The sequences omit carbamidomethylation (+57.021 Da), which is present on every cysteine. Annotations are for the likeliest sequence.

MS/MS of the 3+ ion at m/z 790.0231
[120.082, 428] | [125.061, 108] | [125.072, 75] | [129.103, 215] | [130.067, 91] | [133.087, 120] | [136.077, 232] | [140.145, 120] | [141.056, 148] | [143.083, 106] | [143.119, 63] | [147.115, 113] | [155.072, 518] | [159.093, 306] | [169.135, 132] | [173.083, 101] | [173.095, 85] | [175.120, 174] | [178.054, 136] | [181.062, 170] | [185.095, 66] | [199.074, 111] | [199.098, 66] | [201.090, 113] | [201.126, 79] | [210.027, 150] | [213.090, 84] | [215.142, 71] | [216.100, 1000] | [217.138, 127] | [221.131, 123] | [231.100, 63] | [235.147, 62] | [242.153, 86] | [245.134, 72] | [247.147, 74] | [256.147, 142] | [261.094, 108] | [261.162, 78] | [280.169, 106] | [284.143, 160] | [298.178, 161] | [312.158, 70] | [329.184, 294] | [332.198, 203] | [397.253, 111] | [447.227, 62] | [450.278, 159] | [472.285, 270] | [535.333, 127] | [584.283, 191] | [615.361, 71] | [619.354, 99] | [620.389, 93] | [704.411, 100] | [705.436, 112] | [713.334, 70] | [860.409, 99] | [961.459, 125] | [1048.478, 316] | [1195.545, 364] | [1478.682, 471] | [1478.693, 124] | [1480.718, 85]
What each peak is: 147.115 y1; 332.198 y3; 447.227 y4; 584.283 y5; 713.334 y6; 860.409 y7; 961.459 y8; 1048.478 y9; 1195.545 y10; 1478.682 y12; 216.100 b2; 329.184 b3; 129.103 y1-H2O; 199.074 b2-NH3; 312.158 b3-NH3; 120.082 imm. F; 159.093 imm. W
Putative IDs:
- SQLMETAEPWFSTFEHDGQK	0.99
Elemental formula: C105H150N26O35S
Error: -0.1 ppm
Intensity explained: 44%
Backbone bonds with an ion: 12 of 19
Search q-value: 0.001
Measured neutral mass: 2367.047 Da
Specificity: one end was not made by the enzyme
Order not fixed by the main ion series: S1-Q2, M4-E8, P9-W10, G18-Q19

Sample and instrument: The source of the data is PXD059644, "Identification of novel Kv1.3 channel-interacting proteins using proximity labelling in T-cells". The sample derives from Homo sapiens. Sample conditions: strain: Jurkat clone E6-1; material: cells; medium: RPMI-1640 with 10% FBS. Digestion was done with trypsin. Which instrument? Q Exactive. Processing: isotope clusters collapsed and converted to charge 1; other peaks left as measured.